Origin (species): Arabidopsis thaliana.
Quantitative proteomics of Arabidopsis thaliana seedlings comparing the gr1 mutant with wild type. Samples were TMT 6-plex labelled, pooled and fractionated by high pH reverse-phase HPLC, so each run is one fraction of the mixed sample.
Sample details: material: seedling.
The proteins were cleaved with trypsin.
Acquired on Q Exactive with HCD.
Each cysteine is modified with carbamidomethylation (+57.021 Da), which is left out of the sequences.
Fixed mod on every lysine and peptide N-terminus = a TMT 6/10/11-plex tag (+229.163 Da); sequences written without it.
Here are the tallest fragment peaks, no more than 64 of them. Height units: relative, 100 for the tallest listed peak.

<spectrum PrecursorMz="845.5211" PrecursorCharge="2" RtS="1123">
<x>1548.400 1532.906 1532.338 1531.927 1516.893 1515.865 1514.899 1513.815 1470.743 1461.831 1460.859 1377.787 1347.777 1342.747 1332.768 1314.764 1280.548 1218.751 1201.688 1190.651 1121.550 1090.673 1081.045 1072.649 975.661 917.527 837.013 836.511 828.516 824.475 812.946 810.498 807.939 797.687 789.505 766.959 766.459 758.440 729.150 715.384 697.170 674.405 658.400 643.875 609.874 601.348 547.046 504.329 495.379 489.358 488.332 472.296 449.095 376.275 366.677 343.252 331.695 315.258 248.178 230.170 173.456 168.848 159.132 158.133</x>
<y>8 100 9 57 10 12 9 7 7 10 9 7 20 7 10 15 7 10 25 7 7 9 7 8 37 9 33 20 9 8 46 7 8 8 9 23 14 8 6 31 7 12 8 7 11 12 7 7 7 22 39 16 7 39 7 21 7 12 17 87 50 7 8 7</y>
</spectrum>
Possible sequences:
* IEQDKEIK (0.98)
Modifications: only the fixed ones
Chemical formula: C67[13C]12H135N14[15N]3O22
Error: -0.3 ppm
Intensity explained: 45%
Neutral mass: 1689.028 Da
Residues the ladder does not order: none
Ion assignments:
mz,ion
376.275,y1+
489.358,y2+
975.661,y4+
488.332,y4++
1090.673,y5+
1218.751,y6+
609.874,y6++
1347.777,y7+
674.405,y7++
343.252,b1+
472.296,b2+
715.384,b4+
1072.649,b5+
1201.688,b6+
601.348,b6++
1314.764,b7+
315.258,a1+
836.511,parent-H2O++
837.013,parent-NH3++
230.170,intact tag